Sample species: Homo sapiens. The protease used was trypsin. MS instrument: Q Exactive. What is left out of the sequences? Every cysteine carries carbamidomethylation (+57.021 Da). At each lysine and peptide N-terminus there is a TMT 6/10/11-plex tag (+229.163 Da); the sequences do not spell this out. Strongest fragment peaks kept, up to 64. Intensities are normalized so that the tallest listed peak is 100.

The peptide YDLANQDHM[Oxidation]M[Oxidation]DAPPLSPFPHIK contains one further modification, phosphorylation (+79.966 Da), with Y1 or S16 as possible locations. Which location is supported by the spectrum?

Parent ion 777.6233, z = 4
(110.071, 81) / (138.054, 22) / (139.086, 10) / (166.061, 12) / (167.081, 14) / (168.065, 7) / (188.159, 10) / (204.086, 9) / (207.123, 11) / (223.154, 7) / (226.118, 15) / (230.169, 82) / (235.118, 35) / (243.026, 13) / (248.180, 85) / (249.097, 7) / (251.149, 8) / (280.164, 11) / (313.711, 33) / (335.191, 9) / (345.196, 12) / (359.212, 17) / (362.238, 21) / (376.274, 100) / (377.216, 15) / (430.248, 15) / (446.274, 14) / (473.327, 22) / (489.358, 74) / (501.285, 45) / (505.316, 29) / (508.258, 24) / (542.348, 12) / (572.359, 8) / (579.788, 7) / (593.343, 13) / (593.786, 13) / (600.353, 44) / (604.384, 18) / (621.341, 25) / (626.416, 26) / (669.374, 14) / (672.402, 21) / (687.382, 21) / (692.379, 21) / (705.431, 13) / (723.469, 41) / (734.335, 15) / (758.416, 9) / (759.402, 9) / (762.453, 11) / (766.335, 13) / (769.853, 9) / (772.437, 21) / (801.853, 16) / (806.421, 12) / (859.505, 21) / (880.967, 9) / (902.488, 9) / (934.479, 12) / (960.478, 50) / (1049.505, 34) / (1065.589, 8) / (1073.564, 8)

Modification at S16 explains b2 at 508.258, b3 at 621.341 and b7 at 1049.505; modification at Y1 does not. S16 is the modified position, so the peptide reads YDLANQDHM[Oxidation]M[Oxidation]DAPPLS[Phospho]PFPHIK.

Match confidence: confident, 99%
Fragment matches: 110.071 H immonium | 230.169 whole tag | 313.711 y3²⁺ | 362.238 y4²⁺ | 376.274 y1 | 489.358 y2 | 508.258 b2 | 593.343 a3 | 593.786 b8²⁺ | 621.341 b3 | 626.416 y3 | 672.402 y10-H3PO4²⁺ | 692.379 b4 | 723.469 y4 | 806.421 b5 | 934.479 b6 | 1049.505 b7